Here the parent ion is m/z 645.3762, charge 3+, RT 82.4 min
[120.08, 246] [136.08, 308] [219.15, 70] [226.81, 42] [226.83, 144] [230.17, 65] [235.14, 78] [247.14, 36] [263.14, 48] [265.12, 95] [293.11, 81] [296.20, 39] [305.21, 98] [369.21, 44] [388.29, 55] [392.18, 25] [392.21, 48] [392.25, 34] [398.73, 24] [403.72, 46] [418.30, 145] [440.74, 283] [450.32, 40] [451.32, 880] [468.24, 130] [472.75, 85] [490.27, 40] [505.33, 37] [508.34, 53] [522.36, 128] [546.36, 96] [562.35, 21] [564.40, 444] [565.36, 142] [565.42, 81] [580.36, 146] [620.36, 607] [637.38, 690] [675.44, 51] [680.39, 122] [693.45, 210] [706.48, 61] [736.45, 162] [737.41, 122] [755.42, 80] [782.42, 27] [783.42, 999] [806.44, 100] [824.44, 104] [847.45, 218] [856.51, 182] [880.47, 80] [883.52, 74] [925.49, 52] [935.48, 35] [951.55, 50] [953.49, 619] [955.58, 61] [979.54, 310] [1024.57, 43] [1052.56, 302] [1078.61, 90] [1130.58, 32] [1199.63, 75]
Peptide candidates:
  [+304.2071]-SLDYPVVYELK[+304.2071], 99%
Modified residues: a TMTpro tag on the N-terminus and a TMTpro tag on K11
Elemental formula: C79[13C]14H146N14[15N]4O25
Share of listed intensity explained: 49%
Cleavages seen: 10 of 10
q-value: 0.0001
Protein: Phenylalanine--tRNA ligase beta subunit (pheT, Q6MMJ1)
Taxon: Bdellovibrio bacteriovorus
Order not fixed by the main ion series: none
Ions assigned: 136.08 is immonium Y, 235.14 is internal-VY-CO, 263.14 is internal-VY, 265.12 is internal-YE-CO, 293.11 is internal-YE, 296.20 is internal-PVV, 305.21 is cleaved tag, 392.18 is internal-LDY, 392.25 is b1, 451.32 is y1, 505.33 is b2, 564.40 is y2, 620.36 is b3, 675.44 is y3-H2O, 693.45 is y3, 755.42 is a4, 783.42 is b4, 856.51 is y4, 880.47 is b5, 951.55 is a6, 955.58 is y5, 979.54 is b6, 1078.61 is b7

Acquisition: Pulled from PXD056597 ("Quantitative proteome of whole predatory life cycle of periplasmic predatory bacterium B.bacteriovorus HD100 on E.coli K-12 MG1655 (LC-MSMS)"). The sample comes from Bdellovibrio bacteriovorus HD100. Recorded for this sample: strain: HD100 and K-12 MG1655; material: cell pellet; genotype: wild type; medium: Ca/HEPES buffer. Protein digestion was performed with trypsin. Spectra were acquired on Orbitrap Fusion Lumos.